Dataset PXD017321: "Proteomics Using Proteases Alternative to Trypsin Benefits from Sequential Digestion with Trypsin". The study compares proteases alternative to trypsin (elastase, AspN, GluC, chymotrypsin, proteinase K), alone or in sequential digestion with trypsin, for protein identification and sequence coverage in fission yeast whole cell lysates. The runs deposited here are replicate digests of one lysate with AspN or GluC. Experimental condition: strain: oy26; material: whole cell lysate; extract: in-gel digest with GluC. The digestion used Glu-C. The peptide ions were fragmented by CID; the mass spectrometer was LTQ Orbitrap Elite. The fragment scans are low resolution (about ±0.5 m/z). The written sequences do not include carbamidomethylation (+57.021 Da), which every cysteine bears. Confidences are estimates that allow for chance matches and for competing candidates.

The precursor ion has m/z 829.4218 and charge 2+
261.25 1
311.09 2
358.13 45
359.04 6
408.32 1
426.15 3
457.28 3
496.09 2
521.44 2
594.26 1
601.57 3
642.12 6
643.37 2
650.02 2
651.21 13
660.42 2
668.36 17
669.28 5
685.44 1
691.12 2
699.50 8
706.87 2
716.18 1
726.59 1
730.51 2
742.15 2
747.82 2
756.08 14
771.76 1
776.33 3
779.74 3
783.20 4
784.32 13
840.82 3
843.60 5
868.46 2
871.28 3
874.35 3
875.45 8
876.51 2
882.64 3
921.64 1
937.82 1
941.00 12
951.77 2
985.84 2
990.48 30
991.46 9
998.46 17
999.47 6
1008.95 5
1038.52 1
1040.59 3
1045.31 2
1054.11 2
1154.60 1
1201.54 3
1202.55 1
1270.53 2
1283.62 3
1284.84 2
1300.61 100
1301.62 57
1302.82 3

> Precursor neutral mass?
1656.829 Da, from (m/z − 1.00728) × 2.

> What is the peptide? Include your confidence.
  LFQCARVDPNVPIE: 99%

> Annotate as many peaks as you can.
y3	358.13
y3 iso1	359.04
y4	457.28
b11²⁺ or y6-NH3	651.21
y6	668.36
y6 iso1	669.28
b13²⁺	756.08
b6	776.33
b7	875.45
b7 iso1	876.51
b8	990.48
b8 iso1	991.46
b10	1201.54
b10 iso1	1202.55
b11-NH3	1283.62
b11	1300.61
b11 iso1	1301.62

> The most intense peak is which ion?
At m/z 1300.61 the ion is b11, which denotes the first 11 residues (LFQCARVDPNV), charge 1+.